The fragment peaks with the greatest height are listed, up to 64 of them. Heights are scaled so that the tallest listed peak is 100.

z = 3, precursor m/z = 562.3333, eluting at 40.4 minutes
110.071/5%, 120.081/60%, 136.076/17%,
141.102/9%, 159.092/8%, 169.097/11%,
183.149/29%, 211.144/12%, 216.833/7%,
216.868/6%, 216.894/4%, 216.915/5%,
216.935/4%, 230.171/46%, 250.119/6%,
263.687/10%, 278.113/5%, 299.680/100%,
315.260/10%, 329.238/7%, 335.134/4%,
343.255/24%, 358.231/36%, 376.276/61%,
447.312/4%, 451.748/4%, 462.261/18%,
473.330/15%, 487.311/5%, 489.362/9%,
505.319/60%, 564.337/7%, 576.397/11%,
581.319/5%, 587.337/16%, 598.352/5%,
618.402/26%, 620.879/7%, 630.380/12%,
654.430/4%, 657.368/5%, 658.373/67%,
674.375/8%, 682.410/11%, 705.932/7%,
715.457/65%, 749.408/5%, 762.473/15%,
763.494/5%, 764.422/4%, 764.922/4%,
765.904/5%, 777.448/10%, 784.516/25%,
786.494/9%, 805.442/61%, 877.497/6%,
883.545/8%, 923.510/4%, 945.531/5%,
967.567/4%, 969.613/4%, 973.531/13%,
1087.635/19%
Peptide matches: {"[+229.1629]-RPDPIDWSLK[+229.1629]": 0.99}
Elemental formula: C72[13C]8H127N17[15N]2O20 | Calculated monoisotopic mass: 1683.9714 Da | Explained intensity: 29% | Bond coverage: 6 of 9 | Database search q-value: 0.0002 | Precursor neutral mass: 1683.978 Da | Order taken from the database: R1-D3, P4-I5
Ion assignments: 299.680 -> b3 2+ | 376.276 -> y1 | 230.171 -> tag ion | 1087.635 -> y7 | 462.261 -> b6 2+ | 762.473 -> y4 | 576.397 -> y3 | 489.362 -> y2 | 159.092 -> W immonium | 877.497 -> y5 | 598.352 -> b3 | 581.319 -> b3-NH3 | 923.510 -> b6

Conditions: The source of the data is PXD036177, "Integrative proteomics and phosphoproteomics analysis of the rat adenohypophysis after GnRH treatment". Sample: Rattus norvegicus. Recorded for this sample: material: adenohypophysis; multiplexed conditions: negative control and GnRH (gonadorelin) treated. Digest: trypsin. Data were collected with HCD fragmentation on Q Exactive HF.